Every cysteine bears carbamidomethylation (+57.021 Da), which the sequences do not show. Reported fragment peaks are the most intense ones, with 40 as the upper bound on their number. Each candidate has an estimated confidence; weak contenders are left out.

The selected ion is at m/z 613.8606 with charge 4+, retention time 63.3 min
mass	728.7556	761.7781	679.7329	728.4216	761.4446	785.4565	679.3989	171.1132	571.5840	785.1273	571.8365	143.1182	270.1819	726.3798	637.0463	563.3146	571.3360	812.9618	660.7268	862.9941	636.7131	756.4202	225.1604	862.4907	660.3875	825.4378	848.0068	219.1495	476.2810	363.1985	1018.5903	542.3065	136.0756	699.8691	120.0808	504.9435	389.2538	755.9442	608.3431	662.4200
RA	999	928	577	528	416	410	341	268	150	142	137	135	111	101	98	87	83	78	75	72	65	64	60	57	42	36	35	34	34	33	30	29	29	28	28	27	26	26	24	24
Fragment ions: 120.0808 Imm-F; 143.1182 a2; 171.1132 b2; 270.1819 b3; 571.3360 y22++++; 571.5840 y22++++ 13C; 571.8365 y22++++ 13C2; 636.7131 y18+++; 637.0463 y18+++ 13C; 660.3875 y19+++; 660.7268 y19+++ 13C; 679.3989 y20+++; 679.7329 y20+++ 13C; 728.4216 y21+++; 728.7556 y21+++ 13C; 761.4446 y22+++; 761.7781 y22+++ 13C; 785.1273 y23+++; 848.0068 y15++; 1018.5903 y20++
Possible identities:
1. VAVFGAGGVGKSSLVLRFVKGTFR (prob. 90%)
PTMs: none | Intensity explained: 80% | Backbone bonds with an ion: 7 of 23 | Source protein: GTP-binding protein Di-Ras2 (DIRAS2, Q96HU8) | Location: 10-33 | Measured neutral mass: 2451.413 Da | Order taken from the database: G7-V9, G10-R24

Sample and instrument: The sample was taken from Homo sapiens. Protein digestion was performed with trypsin. Fragmentation | HCD.